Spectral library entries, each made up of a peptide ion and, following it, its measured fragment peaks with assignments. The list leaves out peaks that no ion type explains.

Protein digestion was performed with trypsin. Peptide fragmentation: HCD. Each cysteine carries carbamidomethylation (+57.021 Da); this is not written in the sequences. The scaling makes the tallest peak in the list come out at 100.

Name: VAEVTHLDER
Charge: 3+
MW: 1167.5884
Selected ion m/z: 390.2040
143.118  38 = a2; 171.113  31 = b2; 173.092  19 = int(AE-CO); 173.130  29 = int(VT-CO); 175.119  24 = y1;
201.088  44 = int(AE); 201.124  31 = int(VT); 286.148  13 = y2-H2O; 304.162  100 = y2; 335.172  32 = y5(2+);
385.694  26 = y6(2+); 419.192  25 = y3; 499.744  29 = y8(2+); 532.270  30 = y4; 535.268  17 = y9(2+);
669.335  52 = y5; 770.376  52 = y6
Estimated confidence: 99%

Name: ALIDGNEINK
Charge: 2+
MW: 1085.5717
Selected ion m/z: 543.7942
129.102  100 = y1-H2O; 130.087  37 = y1-NH3; 147.113  63 = y1; 157.134  86 = a2; 185.129  32 = b2;
244.132  15 = y2-NH3; 261.157  25 = y2; 374.243  10 = y3; 617.332  15 = y5; 674.353  23 = y6;
789.375  57 = y7; 902.455  32 = y8
Estimated confidence: 99%

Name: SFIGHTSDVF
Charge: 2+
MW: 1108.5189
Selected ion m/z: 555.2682
120.081  100 = Imm-F; 166.087  71 = y1; 207.113  44 = a2; 233.166  4 = int(FI-CO); 235.108  12 = b2;
261.158  5 = int(FI); 542.277  4 = b5; 643.317  9 = b6; 827.370  10 = b8-H2O; 845.379  44 = b8;
916.455  5 = a9; 944.443  7 = b9
Estimated confidence: 98%

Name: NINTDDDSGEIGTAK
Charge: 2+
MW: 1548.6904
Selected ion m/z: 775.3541
200.140  100 = a2; 228.135  25 = b2; 376.221  21 = y4; 489.306  15 = y5; 675.372  12 = y7;
877.423  12 = y9; 992.462  13 = y10; 1107.492  12 = y11; 1208.555  12 = y12; 1305.545  12 = y13-NH3;
1322.568  33 = y13
Estimated confidence: 99%